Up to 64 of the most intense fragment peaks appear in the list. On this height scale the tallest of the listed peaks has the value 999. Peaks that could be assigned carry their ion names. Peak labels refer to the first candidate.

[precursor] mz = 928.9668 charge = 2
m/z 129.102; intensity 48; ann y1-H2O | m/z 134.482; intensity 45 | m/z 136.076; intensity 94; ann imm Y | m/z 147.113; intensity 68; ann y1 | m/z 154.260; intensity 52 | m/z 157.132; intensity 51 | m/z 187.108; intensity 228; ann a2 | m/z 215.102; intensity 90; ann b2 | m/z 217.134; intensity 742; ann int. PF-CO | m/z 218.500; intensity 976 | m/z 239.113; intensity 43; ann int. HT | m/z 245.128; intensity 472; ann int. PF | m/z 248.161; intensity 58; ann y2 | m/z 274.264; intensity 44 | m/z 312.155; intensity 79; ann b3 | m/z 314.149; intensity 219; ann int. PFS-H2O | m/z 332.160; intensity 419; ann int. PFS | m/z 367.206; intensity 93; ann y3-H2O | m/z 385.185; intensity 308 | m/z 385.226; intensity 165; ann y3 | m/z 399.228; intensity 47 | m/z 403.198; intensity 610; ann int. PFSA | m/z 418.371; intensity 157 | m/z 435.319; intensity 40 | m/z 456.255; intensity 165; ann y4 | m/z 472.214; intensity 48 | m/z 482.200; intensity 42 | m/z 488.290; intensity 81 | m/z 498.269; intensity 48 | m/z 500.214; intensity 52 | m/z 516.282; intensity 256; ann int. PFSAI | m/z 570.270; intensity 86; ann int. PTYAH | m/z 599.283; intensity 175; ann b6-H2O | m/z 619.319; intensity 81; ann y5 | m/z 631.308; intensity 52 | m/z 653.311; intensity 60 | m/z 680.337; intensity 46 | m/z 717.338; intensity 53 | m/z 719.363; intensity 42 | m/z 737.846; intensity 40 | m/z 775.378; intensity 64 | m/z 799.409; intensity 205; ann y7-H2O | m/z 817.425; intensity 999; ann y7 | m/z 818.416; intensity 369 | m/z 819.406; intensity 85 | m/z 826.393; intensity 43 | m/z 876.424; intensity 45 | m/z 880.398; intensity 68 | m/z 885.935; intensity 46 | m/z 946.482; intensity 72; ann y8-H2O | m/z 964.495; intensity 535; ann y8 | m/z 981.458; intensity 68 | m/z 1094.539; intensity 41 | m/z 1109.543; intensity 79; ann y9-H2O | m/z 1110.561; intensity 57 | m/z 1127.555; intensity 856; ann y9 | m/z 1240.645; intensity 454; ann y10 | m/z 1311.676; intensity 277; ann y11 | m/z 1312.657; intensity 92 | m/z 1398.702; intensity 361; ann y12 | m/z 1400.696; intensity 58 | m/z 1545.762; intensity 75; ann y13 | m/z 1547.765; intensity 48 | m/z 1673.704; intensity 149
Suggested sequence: DVPFSAIYFPTYAHTK
Match confidence: confident, 99%
PTMs: none | Chemical formula: C90H125N19O24 | Calculated monoisotopic mass: 1855.9145 Da | Precursor mass error: +2.5 ppm | Intensity explained: 70% | Cleavages seen: 13 of 15 | Precursor neutral mass: 1855.919 Da | Residues whose order the peaks leave open: D1-V2, P10-T11

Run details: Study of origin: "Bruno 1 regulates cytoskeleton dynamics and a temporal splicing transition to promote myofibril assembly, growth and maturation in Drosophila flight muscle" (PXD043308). The origin of the sample is Drosophila melanogaster. Recorded for this sample: material: flight muscle. Digestion was done with trypsin. Acquisition: HCD on Q Exactive HF.